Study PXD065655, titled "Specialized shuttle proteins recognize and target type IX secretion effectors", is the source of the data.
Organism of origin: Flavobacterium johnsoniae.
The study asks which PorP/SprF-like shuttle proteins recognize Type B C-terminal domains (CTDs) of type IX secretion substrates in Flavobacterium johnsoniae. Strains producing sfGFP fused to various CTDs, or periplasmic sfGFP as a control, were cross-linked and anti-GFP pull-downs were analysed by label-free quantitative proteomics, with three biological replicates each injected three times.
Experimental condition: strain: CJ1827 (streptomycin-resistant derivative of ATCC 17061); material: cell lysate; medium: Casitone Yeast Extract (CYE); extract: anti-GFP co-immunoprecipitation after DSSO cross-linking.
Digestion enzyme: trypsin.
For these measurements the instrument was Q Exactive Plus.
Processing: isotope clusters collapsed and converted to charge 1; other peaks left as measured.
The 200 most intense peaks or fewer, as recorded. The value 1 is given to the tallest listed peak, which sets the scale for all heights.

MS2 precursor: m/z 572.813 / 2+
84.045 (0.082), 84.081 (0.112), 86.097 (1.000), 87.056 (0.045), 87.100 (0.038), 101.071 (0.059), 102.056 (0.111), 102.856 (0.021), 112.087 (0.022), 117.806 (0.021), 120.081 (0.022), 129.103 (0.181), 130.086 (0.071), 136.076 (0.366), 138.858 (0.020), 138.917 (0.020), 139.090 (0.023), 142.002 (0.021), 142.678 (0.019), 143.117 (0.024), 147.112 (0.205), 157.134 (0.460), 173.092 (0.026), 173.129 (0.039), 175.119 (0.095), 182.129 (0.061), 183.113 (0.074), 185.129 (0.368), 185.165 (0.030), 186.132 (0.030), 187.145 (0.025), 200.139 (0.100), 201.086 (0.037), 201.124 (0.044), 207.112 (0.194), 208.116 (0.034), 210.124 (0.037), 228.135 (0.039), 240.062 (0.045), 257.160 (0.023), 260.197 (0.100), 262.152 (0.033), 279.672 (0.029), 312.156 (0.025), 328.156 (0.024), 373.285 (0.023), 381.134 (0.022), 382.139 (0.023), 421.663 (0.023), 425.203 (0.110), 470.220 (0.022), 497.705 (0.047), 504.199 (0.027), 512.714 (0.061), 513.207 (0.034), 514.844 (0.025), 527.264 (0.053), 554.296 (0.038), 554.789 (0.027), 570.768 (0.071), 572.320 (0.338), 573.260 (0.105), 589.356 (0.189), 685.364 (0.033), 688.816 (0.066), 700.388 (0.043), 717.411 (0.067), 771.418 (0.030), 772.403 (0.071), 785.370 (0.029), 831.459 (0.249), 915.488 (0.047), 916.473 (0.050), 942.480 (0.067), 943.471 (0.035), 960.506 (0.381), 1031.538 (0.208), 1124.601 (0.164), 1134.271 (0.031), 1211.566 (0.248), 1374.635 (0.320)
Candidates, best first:
  LAENQSEIIK (99%)
Modified residues: none | Calculated mass: 1143.6136 Da | Matched intensity: 53% | Bonds covered: 8 of 9 | Source protein: DUF4836 family protein (SAMN05444388_108131, A0A1M5RH16) | Residues: 247-256 | Species: Flavobacterium johnsoniae | Measured neutral mass: 1143.611 Da | Order taken from the database: S6-E7
Peak labels: imm E-H2O at 84.045; imm K-NH3 at 84.081; imm L/I at 86.097; imm N at 87.056; imm L/I+i at 87.100; imm Q at 101.071; imm E at 102.056; y1-H2O at 129.103; y1-NH3 at 130.086; y1 at 147.112; a2 at 157.134; internal AE-CO at 173.092; b2 at 185.129; b2+i at 186.132; internal AE at 201.086; y2 at 260.197; y3 at 373.285; y5 at 589.356; y6-NH3 at 700.388; y6 at 717.411; y7 at 831.459; y8-H2O at 942.480; y8-NH3 at 943.471; y8 at 960.506; y9 at 1031.538